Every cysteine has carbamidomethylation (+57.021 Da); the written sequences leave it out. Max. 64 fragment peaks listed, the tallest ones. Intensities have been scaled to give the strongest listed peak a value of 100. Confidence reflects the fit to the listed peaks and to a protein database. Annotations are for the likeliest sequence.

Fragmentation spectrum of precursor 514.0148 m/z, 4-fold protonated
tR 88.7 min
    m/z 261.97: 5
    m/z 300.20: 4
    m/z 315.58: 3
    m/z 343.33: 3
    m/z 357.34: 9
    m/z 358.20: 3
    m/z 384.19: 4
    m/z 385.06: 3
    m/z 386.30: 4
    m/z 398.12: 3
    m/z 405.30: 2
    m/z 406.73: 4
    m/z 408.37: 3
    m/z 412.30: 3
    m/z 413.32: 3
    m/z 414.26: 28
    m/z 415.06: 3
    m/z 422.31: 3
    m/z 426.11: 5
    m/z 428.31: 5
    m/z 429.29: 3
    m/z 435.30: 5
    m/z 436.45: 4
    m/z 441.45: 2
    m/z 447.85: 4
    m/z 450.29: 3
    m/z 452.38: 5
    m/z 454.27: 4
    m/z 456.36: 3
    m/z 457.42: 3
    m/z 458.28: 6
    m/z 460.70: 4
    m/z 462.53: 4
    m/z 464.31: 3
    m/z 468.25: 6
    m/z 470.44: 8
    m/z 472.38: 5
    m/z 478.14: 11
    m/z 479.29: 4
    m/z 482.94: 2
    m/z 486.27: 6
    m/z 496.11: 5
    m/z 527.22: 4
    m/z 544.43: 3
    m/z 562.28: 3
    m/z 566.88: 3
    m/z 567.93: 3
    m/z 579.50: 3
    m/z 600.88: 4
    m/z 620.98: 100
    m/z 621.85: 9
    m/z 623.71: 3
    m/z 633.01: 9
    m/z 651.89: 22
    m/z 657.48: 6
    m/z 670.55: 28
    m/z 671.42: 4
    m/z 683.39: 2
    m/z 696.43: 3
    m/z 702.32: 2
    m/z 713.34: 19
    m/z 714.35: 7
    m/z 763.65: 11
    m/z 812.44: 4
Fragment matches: 357.34 b6++, 414.26 b4+, 415.06 b4+ M+1, 527.22 b5+, 620.98 y10++, 651.89 y16+++, 670.55 y11++, 713.34 b6+, 714.35 b6+ M+1, 763.65 y12++, 812.44 b7+
Proposed peptide: VADQLWVPDTYFLNDKK picked at isotope +1 0.70 / none of these 0.30

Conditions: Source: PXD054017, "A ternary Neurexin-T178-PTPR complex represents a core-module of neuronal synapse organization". Organisms in this study: Mus musculus and Rattus norvegicus. Sample details: material: brain membrane fraction; treatment: affinity purification with anti-GBRA1; method: Orbitrap Elite, CID top10. Protease for the digest: trypsin. Expect fragment mass errors of up to 0.5 m/z.